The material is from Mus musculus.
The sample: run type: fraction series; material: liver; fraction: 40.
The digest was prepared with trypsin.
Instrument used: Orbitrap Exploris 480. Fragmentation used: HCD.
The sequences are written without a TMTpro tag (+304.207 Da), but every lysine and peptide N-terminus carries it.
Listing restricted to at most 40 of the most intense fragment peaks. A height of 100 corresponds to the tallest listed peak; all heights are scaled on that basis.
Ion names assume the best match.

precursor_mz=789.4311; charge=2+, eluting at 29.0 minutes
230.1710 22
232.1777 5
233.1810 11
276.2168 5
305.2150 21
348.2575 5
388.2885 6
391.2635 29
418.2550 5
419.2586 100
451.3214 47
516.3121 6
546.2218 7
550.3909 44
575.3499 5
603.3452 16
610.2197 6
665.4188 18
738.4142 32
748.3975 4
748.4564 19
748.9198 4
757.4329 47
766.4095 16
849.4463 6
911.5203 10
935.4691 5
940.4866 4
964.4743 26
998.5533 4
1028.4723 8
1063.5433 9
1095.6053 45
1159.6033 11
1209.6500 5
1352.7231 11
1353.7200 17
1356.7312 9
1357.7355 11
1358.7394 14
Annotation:
- y1 +K, 451.32
- y2 +V, 550.39
- y3 +D, 665.42
- y7, 1159.60
- b1 +N, 419.26
- b2 +P, 516.31
- b3 +S, 603.35
- b4 +Y, 766.41
- b6 +M[+15.9949]D, 1028.47
- y4-CH4SO, 748.46
- y5-CH4SO, 911.52
- y6-CH4SO, 998.55
- y7-CH4SO, 1095.61
- b4-H2O, 748.40
- b5-CH4SO, 849.45
- b6-CH4SO, 964.47
- b7-CH4SO, 1063.54
- a1, 391.26
- a3, 575.35
- a4, 738.41
- precursor-CH4SO 2+, 757.43
- internal-PSYM[+15.9949]D, 610.22
- tag ion, 305.22
Potential peptides:
- NPSYM[+15.9949]DVK: 0.99
Modified residues: oxidation on M5
Chemical formula: C57[13C]14H114N12[15N]4O21S
Error: +3.8 ppm
Backbone bonds with an ion: 7 of 7
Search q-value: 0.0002
Protein match: Microsomal triglyceride transfer protein large subunit (Mttp, O08601)
Protein positions: 550-557
Species: Mus musculus
Precursor neutral mass: 1576.848 Da
Order taken from the database: none